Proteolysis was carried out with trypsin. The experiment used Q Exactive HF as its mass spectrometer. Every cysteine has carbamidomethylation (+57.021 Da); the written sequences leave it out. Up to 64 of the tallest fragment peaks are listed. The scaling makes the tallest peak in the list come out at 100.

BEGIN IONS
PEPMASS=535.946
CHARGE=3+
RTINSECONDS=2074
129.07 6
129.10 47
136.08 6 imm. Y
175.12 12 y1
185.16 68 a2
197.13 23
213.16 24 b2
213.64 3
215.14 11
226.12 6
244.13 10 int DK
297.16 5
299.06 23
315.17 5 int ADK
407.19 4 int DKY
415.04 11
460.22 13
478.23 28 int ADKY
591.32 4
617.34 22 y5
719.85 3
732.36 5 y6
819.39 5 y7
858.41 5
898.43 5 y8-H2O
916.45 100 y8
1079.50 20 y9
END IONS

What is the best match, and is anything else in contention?
VLADKYPSDTNVQR (0.99)

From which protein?
Elongation factor Tu (tuf, A0ACD4B3X4, Microbacterium maritypicum), residues 35 to 48.

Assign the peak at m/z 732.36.
mz=732.36; ion=y6; description=the last 6 residues (DTNVQR), charge 1+

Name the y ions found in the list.
y1, y5, y6, y7, y8 and y9.